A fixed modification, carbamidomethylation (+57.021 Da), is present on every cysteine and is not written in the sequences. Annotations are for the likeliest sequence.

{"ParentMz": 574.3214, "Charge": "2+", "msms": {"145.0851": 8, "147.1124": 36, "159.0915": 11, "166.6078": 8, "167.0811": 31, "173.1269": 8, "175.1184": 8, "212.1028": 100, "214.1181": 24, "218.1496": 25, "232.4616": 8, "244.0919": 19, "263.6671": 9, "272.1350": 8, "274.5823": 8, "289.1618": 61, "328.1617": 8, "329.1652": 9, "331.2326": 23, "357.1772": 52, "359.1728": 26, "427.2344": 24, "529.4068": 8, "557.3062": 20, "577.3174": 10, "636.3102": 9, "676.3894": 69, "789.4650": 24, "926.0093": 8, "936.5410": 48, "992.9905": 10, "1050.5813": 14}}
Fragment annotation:
147.1124,y1
212.1028,b2
289.1618,y5++
359.1728,b3
577.3174,y5
676.3894,y6
789.4650,y7
936.5410,y8
1050.5813,y9
Sequence: PNFIVTETVK, probability 99%
Chemical formula: C53H86N12O16
Calculated monoisotopic mass: 1146.6285 Da
Bonds covered: 6 of 9
Source protein: DUF4806 domain-containing protein (C28C12.12, Q95QT5)
Protein positions: 335-344
Species: Caenorhabditis elegans
Neutral mass: 1146.628 Da
Peptide ends: one end was not made by the enzyme
Order not shown by the fragments: T6-V9

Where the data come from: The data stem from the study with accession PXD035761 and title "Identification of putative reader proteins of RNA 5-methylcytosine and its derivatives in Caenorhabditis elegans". The sample originates from Caenorhabditis elegans. Experimental condition: material: whole worm lysate, RNA bait pulldown; time: gravid adult; medium: NGM plates with E. coli HB101. Cleavage enzyme: trypsin. The instrument in this experiment was Q Exactive. The software merged each recognised isotope cluster into one peak at charge 1.